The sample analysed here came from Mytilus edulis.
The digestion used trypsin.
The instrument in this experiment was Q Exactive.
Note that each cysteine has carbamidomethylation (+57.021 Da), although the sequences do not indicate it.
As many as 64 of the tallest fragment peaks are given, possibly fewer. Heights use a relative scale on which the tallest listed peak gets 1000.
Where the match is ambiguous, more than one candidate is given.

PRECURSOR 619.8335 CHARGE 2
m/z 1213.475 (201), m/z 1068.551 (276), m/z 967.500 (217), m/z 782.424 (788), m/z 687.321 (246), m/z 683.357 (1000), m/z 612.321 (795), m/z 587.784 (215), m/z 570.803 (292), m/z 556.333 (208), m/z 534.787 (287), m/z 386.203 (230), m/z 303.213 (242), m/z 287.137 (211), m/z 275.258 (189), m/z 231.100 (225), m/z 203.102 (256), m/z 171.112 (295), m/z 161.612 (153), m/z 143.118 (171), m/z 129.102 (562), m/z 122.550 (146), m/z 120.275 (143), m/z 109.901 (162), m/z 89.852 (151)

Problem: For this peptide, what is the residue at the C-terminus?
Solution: Lysine (K).

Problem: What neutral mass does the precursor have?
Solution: 1237.652 Da, found by subtracting 1.00728 from the m/z and multiplying the difference by 2.

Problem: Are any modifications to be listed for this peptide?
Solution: No, there is none to report.

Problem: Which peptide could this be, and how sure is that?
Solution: VATGQVAGHDRK
Assignment confidence: very strong, 99%

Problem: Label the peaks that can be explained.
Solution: 129.102 y1-H2O+, 143.118 a2+, 171.112 b2+, 303.213 y2+, 386.203 internal TGQV, 612.321 y5+, 683.357 y6+, 782.424 y7+, 967.500 y9+, 1068.551 y10+

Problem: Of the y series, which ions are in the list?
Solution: y2, y5, y6, y7, y9 and y10.

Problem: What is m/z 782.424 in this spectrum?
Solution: The signal at m/z 782.424 corresponds to y7+, namely the last 7 residues (VAGHDRK), charge 1+.